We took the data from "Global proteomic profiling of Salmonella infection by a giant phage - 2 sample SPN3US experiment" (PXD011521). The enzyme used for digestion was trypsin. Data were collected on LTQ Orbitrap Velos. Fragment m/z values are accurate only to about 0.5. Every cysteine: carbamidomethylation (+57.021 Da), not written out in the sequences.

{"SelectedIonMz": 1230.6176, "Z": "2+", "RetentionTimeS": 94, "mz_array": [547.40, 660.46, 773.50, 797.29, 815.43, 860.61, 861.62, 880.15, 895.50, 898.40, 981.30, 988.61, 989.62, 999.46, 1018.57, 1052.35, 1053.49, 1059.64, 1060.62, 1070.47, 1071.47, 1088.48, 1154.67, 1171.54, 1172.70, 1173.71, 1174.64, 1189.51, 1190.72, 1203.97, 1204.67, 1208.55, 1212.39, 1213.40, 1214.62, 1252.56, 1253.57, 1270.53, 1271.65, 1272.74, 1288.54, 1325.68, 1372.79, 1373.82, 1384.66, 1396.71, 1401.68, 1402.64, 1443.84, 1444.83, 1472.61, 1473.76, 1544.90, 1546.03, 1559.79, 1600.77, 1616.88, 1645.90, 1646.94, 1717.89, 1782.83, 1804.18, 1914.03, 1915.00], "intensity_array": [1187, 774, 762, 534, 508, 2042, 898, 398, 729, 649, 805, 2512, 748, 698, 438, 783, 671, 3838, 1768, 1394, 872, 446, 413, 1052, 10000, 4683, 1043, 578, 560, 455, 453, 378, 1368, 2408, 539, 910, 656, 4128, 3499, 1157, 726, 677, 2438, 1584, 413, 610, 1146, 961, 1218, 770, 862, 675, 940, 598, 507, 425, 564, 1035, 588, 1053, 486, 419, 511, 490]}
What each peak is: y5 at 547.40, y6 +I at 660.46, y7 +I at 773.50, y8 +S at 860.61, y9 +Q at 988.61, y10 +A at 1059.64, y11 +L at 1172.70, y13 +TV at 1372.79, y14 +A at 1443.84, y15 +T at 1544.90, y16 +T at 1645.90, b9 at 815.43, b12 +TTA at 1088.48, b13 +T at 1189.51, b14 +V at 1288.54, b15 +L at 1401.68, b16 +A at 1472.61, b17 +Q at 1600.77, b20 +SII at 1914.03, y11-H2O at 1154.67, b9-H2O at 797.29, b10-H2O at 898.40, b11-H2O at 999.46, b12-H2O at 1070.47, b13-H2O at 1171.54, b14-H2O at 1270.53, b15-NH3 at 1384.66, b19-H2O at 1782.83, y8 iso1 at 861.62, y9 iso1 at 989.62, y10 iso1 at 1060.62, y11 iso1 at 1173.71, y13 iso1 at 1373.82, b15 iso1 at 1402.64, y14 iso1 at 1444.83, b16 iso1 at 1473.76, y15 iso1 at 1546.03, y16 iso1 at 1646.94, b20 iso1 at 1915.00
Possible identities:
#1 [Acetyl]-ANDAAGDGTTTATVLAQSIITEGLK (confidence 55%)
Observed mass: 2459.221 Da